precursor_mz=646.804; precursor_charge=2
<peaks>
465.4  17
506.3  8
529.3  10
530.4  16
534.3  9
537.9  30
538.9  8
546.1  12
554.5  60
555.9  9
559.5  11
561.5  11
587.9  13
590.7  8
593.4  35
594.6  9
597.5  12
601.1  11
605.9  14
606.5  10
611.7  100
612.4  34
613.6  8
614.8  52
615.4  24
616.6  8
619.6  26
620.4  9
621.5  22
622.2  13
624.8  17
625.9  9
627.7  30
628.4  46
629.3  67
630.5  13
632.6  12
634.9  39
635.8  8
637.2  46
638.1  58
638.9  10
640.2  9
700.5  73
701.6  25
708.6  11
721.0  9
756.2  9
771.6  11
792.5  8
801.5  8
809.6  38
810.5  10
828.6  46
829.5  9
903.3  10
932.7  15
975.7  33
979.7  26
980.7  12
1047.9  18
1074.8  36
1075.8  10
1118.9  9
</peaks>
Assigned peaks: 700.5 = y6, 771.6 = y7 +A, 828.6 = y8 +G, 975.7 = y9 +M(+15.99), 1074.8 = y10 +V, 537.9 = y10++, 611.7 = y11++ +M(+15.99), 465.4 = b4, 593.4 = b6 +GA, 638.1 = prec-H2O++, 594.6 = b6 M+1, 701.6 = y6 M+1, 829.5 = y8 M+1, 1075.8 = y10 M+1
Ranking:
1. AM(+15.99)VM(+15.99)GAPLEDAR	0.99
Modifications: oxidation on M2 and oxidation on M4; Monoisotopic mass: 1291.5901 Da; Cleavages seen: 6 of 11; Neutral mass: 1291.593 Da

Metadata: Sample source (organism): Selaginella moellendorffii. Sample details: run type: fraction series; material: green tissue; extract: native protein extract, size exclusion chromatography; fraction: SEC fraction 03. Protease for the digest: trypsin. Measured on Orbitrap Fusion Lumos. Low-resolution MS/MS; allow 0.5 m/z on fragment masses.